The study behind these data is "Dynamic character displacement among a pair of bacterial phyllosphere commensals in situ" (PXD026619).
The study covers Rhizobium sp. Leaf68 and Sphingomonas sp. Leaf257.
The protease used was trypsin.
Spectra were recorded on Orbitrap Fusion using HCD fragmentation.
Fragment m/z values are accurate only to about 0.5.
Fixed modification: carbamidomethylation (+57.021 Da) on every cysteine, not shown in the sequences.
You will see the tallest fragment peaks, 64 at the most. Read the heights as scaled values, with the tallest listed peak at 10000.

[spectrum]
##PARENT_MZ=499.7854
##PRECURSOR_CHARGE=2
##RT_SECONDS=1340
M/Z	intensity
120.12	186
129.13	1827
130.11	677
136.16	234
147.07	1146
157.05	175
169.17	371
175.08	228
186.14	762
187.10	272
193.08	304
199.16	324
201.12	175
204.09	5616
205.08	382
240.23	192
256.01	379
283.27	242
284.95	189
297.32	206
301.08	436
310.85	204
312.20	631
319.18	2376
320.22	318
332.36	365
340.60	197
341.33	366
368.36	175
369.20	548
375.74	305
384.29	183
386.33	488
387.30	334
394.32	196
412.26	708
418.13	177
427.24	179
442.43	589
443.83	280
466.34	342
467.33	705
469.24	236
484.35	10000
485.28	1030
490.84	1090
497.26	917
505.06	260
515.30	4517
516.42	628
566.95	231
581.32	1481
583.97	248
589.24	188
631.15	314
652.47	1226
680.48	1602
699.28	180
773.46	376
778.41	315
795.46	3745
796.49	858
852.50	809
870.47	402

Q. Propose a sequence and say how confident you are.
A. RVIDPVDGK
Estimated confidence: near certain

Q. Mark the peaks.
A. y1 = 147.07, y2 = 204.09, y3 = 319.18, y5 = 515.30, b3 = 369.20, b4 = 484.35, b5 = 581.32, b6 = 680.48, b7 = 795.46, b8 = 852.50, y2-H2O = 186.14, y3-H2O = 301.08, y5-H2O = 497.26, b4-H2O = 466.34, b4-NH3 = 467.33, b7-NH3 = 778.41, a3 = 341.33, a6 = 652.47, a1 or y1-H2O = 129.13, parent-H2O²⁺ = 490.84, b4 M+1 = 485.28, y5 M+1 = 516.42, b7 M+1 = 796.49

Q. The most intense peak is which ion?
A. m/z 484.35 represents b4, namely the first 4 residues (RVID), charge 1+.

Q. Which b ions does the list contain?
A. b3, b4, b5, b6, b7 and b8.

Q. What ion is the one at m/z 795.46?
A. For m/z 795.46, the assignment is b7: the first 7 residues (RVIDPVD), charge 1+.